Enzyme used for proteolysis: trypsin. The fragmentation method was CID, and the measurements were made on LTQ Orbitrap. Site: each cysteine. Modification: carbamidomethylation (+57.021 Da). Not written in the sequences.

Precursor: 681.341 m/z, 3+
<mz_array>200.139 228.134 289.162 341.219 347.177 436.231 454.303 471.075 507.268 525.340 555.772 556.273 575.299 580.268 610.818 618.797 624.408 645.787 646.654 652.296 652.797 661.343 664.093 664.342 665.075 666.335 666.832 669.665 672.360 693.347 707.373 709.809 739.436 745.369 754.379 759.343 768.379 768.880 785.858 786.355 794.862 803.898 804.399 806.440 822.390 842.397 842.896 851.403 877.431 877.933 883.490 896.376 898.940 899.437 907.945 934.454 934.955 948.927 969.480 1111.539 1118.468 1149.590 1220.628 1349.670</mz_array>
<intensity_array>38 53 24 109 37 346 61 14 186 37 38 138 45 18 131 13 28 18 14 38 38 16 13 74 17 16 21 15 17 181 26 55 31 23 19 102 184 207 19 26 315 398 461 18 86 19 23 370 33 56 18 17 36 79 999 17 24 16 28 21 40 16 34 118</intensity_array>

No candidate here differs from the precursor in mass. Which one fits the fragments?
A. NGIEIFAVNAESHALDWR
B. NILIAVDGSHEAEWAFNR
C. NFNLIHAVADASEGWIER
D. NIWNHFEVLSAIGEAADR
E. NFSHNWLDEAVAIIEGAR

Answer B: NILIAVDGSHEAEWAFNR. Match counts for b and y ions: 1 for A, 29 for B, 1 for C, 3 for D and 2 for E.

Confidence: 0.99
Fragment matches: 200.139 -> a2, 228.134 -> b2, 289.162 -> y2, 341.219 -> b3, 347.177 -> y5(2+), 436.231 -> y3, 454.303 -> b4, 507.268 -> y4, 525.340 -> b5, 575.299 -> b11(2+), 580.268 -> y9(2+), 610.818 -> b12(2+), 624.408 -> b6, 652.296 -> y11(2+), 652.797 -> y11(2+) 13C, 666.335 -> b13-H2O(2+), 666.832 -> b13-NH3(2+), 693.347 -> y5, 709.809 -> y12(2+), 739.436 -> b7, 759.343 -> y13(2+), 768.379 -> b14(2+), 768.880 -> b14(2+) 13C, 785.858 -> y14-H2O(2+), 786.355 -> y14-NH3(2+), 794.862 -> y14(2+), 803.898 -> b15(2+), 804.399 -> b15(2+) 13C, 822.390 -> y6, 842.397 -> y15-H2O(2+), 842.896 -> y15-NH3(2+), 851.403 -> y15(2+), 877.431 -> b16(2+), 877.933 -> b16(2+) 13C, 883.490 -> b9, 898.940 -> y16-H2O(2+), 899.437 -> y16-NH3(2+), 907.945 -> y16(2+), 934.454 -> b17(2+), 934.955 -> b17(2+) 13C, 1149.590 -> b11, 1220.628 -> b12, 1349.670 -> b13